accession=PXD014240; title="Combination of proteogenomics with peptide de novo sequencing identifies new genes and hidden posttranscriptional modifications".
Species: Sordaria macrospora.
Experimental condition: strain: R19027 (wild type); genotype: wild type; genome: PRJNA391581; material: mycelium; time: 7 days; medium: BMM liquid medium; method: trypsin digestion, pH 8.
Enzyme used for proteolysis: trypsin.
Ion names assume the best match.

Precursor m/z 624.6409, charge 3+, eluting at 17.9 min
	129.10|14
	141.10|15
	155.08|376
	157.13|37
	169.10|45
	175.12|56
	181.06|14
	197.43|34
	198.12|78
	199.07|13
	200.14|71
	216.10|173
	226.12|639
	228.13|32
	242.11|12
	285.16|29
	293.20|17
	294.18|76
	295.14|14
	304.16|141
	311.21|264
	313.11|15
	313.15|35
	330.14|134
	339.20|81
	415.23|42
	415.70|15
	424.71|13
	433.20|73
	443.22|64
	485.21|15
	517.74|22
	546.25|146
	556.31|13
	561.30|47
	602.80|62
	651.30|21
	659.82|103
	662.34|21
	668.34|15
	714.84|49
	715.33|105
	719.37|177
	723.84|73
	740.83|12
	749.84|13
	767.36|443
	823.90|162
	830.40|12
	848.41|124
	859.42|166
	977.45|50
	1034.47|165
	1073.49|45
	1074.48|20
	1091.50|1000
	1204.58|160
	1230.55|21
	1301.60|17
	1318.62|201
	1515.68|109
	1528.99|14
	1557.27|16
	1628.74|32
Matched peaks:
  175.12 y1 +R
  304.16 y2 +E
  433.20 y3 +E
  561.30 y4 +K
  662.34 y5 +T
  719.37 y6 +G
  848.41 y7 +E
  424.71 y7(2+)
  977.45 y8 +E
  1034.47 y9 +G
  517.74 y9(2+)
  1091.50 y10 +G
  546.25 y10(2+)
  1204.58 y11 +I
  602.80 y11(2+)
  1318.62 y12 +N
  659.82 y12(2+)
  723.84 y13(2+) +Q
  767.36 y14(2+) +S
  823.90 y15(2+) +I
  859.42 y16(2+) +A
  155.08 b2 +GP
  226.12 b3 +A
  339.20 b4 +I
  668.34 b7 +SQN
  830.40 y7-H2O
  415.70 y7-H2O(2+)
  1073.49 y10-H2O
  1074.48 y10-NH3
  1301.60 y12-NH3
  714.84 y13-H2O(2+)
  715.33 y13-NH3(2+)
  651.30 b7-NH3
  198.12 a3
  311.21 a4
  141.10 internal PA-CO
  169.10 internal PA
  200.14 internal NI-CO
  216.10 internal SQ
  228.13 internal NI
  285.16 internal NIG
  330.14 internal SQN
  443.22 internal ISQN
Match: GPAISQNIGGEEGTKEER
Confidence in the match: 99%
Modified residues: none; Precursor error: -0.6 ppm; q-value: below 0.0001; From protein: Conidiation-specific protein 6 (SMACR_05208, A0A8S8ZSI3); Location: 51-68; Species: Sordaria macrospora; Neutral mass: 1870.901 Da; Stretches of unproven order: G1-P2